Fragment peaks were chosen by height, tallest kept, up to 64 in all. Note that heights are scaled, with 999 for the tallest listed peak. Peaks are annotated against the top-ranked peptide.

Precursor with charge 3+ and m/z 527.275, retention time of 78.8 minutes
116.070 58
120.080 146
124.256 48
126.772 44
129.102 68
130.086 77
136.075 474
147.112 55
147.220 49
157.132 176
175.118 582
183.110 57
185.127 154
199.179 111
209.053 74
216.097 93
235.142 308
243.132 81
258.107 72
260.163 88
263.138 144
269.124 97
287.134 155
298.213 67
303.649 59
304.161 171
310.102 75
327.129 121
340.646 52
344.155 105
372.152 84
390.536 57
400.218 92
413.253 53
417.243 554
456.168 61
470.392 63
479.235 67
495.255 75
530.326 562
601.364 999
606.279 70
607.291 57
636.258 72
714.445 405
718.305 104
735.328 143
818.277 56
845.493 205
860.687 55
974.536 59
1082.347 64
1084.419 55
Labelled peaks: y1 175.118, y2 304.161, y3 417.243, y4 530.326, y5 601.364, y6 714.445, y7 845.493, y8 974.536, b2 263.138, b5 606.279, b6 735.328, y2-NH3 287.134, y3-NH3 400.218, b6-NH3 718.305, a2 235.142, internal IA-CO 157.132, internal IA 185.127, internal TN 216.097, internal IE 243.132, internal QE 258.107, internal IAL 298.213, internal TNQ 344.155, internal NQE 372.152, imm(Y) 136.075
Candidate sequences:
  YVTNQEMIALIER: firm, 99%
Theoretical neutral mass: 1578.8076 Da
Cleavages seen: 9 of 12
Protein match: Putative Ferredoxin-NADP(+) reductase (NITMOv2_2087, A0A0K2GCC5)
Order not shown by the fragments: Y1-V2, T3-Q5

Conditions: The sample originates from Nitrospira moscoviensis. Conditions of this sample: run type: fraction series; strain: M-1; genome: NZ_CP011801.1; material: cells; medium: NOB mineral salts medium with nitrite; setting: membrane bioreactor, steady state; extract: soluble protein fraction, high pH reversed-phase fractionated; fraction: high pH fraction 4. The sample was digested using trypsin. MS/MS acquired on Q Exactive.